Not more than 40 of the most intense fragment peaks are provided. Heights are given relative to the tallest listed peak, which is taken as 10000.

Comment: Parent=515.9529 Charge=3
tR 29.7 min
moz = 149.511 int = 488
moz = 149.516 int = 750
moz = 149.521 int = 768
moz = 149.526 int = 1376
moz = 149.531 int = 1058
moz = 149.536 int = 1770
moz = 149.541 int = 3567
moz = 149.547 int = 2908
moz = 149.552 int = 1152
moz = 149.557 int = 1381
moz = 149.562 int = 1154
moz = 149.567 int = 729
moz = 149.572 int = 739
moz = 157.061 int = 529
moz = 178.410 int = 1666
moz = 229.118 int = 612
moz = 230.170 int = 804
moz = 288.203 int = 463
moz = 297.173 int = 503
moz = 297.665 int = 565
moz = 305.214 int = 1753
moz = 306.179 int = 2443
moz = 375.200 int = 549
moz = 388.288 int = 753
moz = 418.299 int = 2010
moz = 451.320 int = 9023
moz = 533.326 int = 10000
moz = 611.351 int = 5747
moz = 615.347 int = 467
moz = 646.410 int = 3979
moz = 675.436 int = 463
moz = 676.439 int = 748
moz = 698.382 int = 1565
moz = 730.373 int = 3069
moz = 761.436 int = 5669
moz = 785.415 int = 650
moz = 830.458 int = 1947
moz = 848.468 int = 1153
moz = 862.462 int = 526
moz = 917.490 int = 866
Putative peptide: [TMTpro]-LDLDSSC[Carbamidomethyl]K[TMTpro]
Estimated confidence: very high, 99%
Chemical formula: C53[13C]14H114N12[15N]4O22S
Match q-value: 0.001
Species: Homo sapiens
Precursor neutral mass: 1544.837 Da
Residues whose order the peaks leave open: none
Peak annotations:
* 229.118 = int(DL)
* 297.665 = y2-NH3++
* 305.214 = cleaved tag
* 306.179 = y2++
* 418.299 = b1
* 451.320 = y1
* 533.326 = b2
* 611.351 = y2
* 646.410 = b3
* 698.382 = y3
* 761.436 = b4
* 785.415 = y4
* 830.458 = b5-H2O
* 848.468 = b5
* 917.490 = b6-H2O

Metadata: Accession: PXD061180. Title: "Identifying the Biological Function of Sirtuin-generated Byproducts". Species: Homo sapiens. Conditions of this sample: strain: HCT116; material: cell lysate; extract: soluble fraction after 48-58 °C heat gradient; multiplexed treatments: water control, O-acetyl-ADP-ribose, ADP-ribose, nicotinamide, NAD, AMP (1 mM each). Proteolytic enzyme: trypsin. Precursors were fragmented using HCD; instrument: Orbitrap Fusion Lumos.